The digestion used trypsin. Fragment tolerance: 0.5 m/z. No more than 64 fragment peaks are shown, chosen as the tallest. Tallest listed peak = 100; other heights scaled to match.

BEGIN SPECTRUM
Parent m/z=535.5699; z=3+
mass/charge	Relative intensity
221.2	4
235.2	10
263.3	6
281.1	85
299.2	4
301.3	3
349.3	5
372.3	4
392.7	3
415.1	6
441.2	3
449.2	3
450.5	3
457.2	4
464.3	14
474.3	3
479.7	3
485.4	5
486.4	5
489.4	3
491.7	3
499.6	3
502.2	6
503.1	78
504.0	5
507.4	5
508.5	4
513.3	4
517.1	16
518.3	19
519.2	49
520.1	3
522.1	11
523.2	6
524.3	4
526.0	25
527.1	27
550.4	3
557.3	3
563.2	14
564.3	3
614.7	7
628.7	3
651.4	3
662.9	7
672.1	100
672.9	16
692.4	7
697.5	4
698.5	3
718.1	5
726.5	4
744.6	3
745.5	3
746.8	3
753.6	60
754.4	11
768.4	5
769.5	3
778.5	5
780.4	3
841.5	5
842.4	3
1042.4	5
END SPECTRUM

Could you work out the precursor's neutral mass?
The expression (m/z − 1.00728) × 3 evaluates to 1603.688 Da.

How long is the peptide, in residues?
Residues: 13.

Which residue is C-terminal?
Lysine, written K.

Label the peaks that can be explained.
{"349.3": "y3 +SDK", "464.3": "y4 +D", "563.2": "y5 +V", "692.4": "y6 +E", "550.4": "y9++ +YDE", "672.1": "y11++ +DK", "753.6": "y12++ +Y", "263.3": "b2 +VY", "1042.4": "b8", "522.1": "b8++", "235.2": "a2", "564.3": "y5 isotope"}

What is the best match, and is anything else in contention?
VYDKYDEEVDSDK
How sure: near certain